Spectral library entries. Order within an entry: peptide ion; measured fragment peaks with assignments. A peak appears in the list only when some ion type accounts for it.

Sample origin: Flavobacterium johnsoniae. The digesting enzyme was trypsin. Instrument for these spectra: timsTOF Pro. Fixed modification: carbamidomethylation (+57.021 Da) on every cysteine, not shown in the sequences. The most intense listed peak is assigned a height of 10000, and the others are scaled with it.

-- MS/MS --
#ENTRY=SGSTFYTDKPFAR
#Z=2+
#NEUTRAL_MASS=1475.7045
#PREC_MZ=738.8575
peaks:
1. 315.132[1216] = b4-H2O
2. 412.187[290] = TFY internal
3. 490.280[242] = y4
4. 527.216[300] = FYTD internal
5. 572.795[311] = y9^2+
6. 616.279[284] = b11^2+
7. 618.366[563] = y5
8. 726.317[184] = b7-H2O
9. 733.399[1316] = y6
10. 834.442[484] = y7
11. 859.340[284] = b8
12. 987.446[163] = b9
13. 997.510[832] = y8
14. 1476.718[10000] = p
Reliability: 0.99

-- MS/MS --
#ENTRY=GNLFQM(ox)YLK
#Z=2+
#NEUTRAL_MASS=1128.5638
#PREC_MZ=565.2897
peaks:
1. 242.184[1147] = y2-H2O
2. 285.158[1190] = b3
3. 414.215[1118] = b4-H2O
4. 415.195[827] = b4-NH3
5. 424.188[813] = M(ox)YL internal
6. 432.219[972] = b4
7. 533.291[755] = p-CH4SO^2+
8. 560.289[842] = b5
9. 570.299[798] = y4
10. 586.235[682] = FQM(ox)Y internal
11. 681.330[4150] = y5-NH3
12. 698.351[10000] = y5
13. 781.425[1553] = y6-CH4SO
14. 845.422[8765] = y6
15. 853.351[1523] = b7-NH3
16. 941.469[886] = y7-NH3
17. 958.503[3091] = y7
Reliability: 0.95

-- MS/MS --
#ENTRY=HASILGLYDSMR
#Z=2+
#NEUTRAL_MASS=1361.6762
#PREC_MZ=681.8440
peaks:
1. 209.101[171] = b2
2. 278.122[267] = b3-H2O
3. 296.135[292] = b3
4. 508.219[369] = y4
5. 522.301[430] = b5
6. 579.327[177] = b6
7. 671.284[246] = y5
8. 672.842[511] = p-H2O^2+
9. 784.364[215] = y6
10. 841.385[1816] = y7
11. 937.445[108] = y8-NH3
12. 954.474[881] = y8
13. 1154.587[2258] = y10
14. 1225.625[363] = y11
15. 1362.682[10000] = p
Reliability: 0.99

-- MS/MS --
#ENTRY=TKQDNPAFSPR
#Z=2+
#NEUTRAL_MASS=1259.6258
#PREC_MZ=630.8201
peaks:
1. 230.151[111] = b2
2. 358.203[121] = b3
3. 359.206[405] = y3
4. 473.242[179] = b4
5. 516.251[267] = y9^2+
6. 580.294[269] = y10^2+
7. 580.794[327] = y10^2+ M+1
8. 621.814[323] = p-H2O^2+
9. 622.302[728] = p-NH3^2+
10. 674.361[1458] = y6
11. 788.394[228] = y7
12. 903.426[1241] = y8
13. 1031.487[666] = y9
14. 1260.634[10000] = p
Reliability: 0.99

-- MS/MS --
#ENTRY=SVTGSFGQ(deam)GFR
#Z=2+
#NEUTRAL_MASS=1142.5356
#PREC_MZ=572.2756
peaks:
1. 288.153[316] = b3
2. 379.205[870] = y3
3. 391.184[349] = y7-H2O^2+
4. 391.684[351] = y7-H2O^2+ M+1
5. 393.179[189] = TGSF internal
6. 400.190[312] = y7^2+
7. 414.201[201] = b5-H2O
8. 432.209[153] = b5
9. 508.251[217] = y4
10. 519.752[477] = y10-H2O^2+
11. 565.274[3381] = y5
12. 712.344[3279] = y6
13. 781.353[328] = y7-H2O
14. 799.370[2625] = y7
15. 856.395[4661] = y8
16. 939.431[2522] = y9-H2O
17. 957.442[10000] = y9
Reliability: 0.99

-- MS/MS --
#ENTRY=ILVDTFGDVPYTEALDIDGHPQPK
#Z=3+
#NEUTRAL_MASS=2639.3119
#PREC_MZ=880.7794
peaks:
1. 227.174[988] = b2
2. 326.241[796] = b3
3. 328.185[370] = LVD internal
4. 421.172[452] = DTFG internal
5. 429.234[266] = LVDT internal
6. 441.269[1542] = b4
7. 469.275[1427] = y4
8. 491.214[271] = PYTE internal
9. 514.325[693] = a5
10. 524.310[314] = b5-H2O
11. 542.319[898] = b5
12. 606.338[418] = y5
13. 661.390[229] = a6
14. 663.358[677] = y6
15. 671.375[892] = b6-H2O
16. 689.388[1462] = b6
17. 746.405[630] = b7
18. 778.388[1340] = y7
19. 805.388[337] = y22^3+
20. 861.445[693] = b8
21. 890.451[1786] = y16^2+
22. 960.506[967] = b9
23. 967.969[238] = y18-NH3^2+
24. 1006.494[1096] = y9
25. 1050.007[3396] = y19^2+
26. 1119.576[241] = y10
27. 1149.050[264] = y21-H2O^2+
28. 1190.616[455] = y11
29. 1319.656[246] = y12
30. 1420.711[296] = y13
31. 1680.824[4504] = y15
32. 1894.920[2224] = y17
33. 1951.943[9077] = y18
34. 2099.008[6401] = y19
35. 2182.040[569] = y20-H2O
36. 2200.053[5469] = y20
37. 2297.074[347] = y21-H2O
38. 2315.083[9751] = y21
39. 2396.139[727] = y22-H2O
40. 2414.149[10000] = y22
41. 2527.246[1639] = y23
Reliability: 0.99